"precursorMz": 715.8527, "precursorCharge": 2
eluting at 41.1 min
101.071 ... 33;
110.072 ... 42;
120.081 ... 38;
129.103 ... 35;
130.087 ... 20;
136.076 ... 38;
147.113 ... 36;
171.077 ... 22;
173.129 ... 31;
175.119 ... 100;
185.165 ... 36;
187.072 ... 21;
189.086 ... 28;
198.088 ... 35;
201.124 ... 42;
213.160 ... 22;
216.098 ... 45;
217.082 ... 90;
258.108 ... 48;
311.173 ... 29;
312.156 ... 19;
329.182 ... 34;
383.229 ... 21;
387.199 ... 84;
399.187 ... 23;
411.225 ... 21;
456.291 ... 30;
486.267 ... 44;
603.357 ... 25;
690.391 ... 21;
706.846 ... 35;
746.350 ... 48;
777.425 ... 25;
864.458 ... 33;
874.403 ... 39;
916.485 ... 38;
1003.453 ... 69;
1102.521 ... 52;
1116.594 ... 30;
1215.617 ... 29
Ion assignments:
- 175.119: y(1) +R
- 387.199: y(3) +PD
- 486.267: y(4) +V
- 746.350: y(6) +ME
- 874.403: y(7) +Q
- 1003.453: y(8) +E
- 1102.521: y(9) +V
- 216.098: b(2) +QS
- 329.182: b(3) +L
- 198.088: b(2)-H2O
- 311.173: b(3)-H2O
- 312.156: b(3)-NH3
- 411.225: b(4)-NH3
- 101.071: a(1)
- 706.846: prec-H2O^2+
- 173.129: int(SL-CO)
- 185.165: int(LV-CO)
- 201.124: int(SL)
- 213.160: int(LV)
- 258.108: int(EQ)
Sequence: QSLVEQMEVPDR
Certainty: confident, 99%
Formula: C59H99N17O22S
Matched intensity: 57%
Bond coverage: 8 of 11
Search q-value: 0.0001
Residues the ladder does not order: Q1-S2, M7-E8, P10-D11

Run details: The digest was prepared with trypsin. The data were collected using HCD fragmentation.